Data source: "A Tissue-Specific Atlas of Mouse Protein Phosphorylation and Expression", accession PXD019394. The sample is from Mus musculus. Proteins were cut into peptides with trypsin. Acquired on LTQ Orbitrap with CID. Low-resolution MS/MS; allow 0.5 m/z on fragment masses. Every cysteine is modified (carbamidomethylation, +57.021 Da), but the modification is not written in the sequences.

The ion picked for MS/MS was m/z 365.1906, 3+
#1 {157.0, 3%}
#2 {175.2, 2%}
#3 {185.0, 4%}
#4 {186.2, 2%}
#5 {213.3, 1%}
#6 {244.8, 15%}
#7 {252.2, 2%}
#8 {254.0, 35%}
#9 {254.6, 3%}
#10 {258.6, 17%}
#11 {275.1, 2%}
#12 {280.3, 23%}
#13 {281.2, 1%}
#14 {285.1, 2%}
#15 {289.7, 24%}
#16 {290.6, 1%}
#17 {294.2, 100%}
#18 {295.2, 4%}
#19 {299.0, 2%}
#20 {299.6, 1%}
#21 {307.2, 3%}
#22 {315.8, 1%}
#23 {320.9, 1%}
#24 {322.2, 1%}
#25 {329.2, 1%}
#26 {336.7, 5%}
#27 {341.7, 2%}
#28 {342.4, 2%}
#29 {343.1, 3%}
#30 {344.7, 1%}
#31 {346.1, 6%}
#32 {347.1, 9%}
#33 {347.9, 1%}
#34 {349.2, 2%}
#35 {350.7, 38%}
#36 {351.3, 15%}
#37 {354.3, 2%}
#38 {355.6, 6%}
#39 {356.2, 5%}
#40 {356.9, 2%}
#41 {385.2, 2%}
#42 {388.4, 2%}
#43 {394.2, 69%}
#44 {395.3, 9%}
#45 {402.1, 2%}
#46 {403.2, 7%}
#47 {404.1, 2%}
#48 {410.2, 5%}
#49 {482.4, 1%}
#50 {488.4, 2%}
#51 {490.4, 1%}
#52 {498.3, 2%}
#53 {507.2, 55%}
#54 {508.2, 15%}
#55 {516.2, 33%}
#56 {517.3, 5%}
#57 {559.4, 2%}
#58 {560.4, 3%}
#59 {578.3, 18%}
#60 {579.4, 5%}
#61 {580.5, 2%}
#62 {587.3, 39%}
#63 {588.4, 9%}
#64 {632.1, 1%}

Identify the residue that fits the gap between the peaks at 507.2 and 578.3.
The two peaks differ by 71.1; this matches alanine (A), residue mass 71.0.

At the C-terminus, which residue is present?
Lysine, i.e. K.

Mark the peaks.
254.0 (y4++); 258.6 (b5++); 289.7 (y5++); 294.2 (b6++); 307.2 (y2); 350.7 (b7++); 394.2 (y3 or b8++); 403.2 (b4); 404.1 (b4 isotope); 410.2 (y8++); 507.2 (y4); 508.2 (y4 isotope); 516.2 (b5); 517.3 (b5 isotope); 578.3 (y5); 579.4 (y5 isotope); 587.3 (b6); 588.4 (b6 isotope)

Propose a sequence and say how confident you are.
HHAGLALSCK (99%)

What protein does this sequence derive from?
Cilia- and flagella-associated protein 184 (Cfap184, Q9CR92), residues 560 to 569 (shared; other genes: 1).

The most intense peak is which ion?
m/z 294.2 is b6++: the first 6 residues (HHAGLA), charge 2+.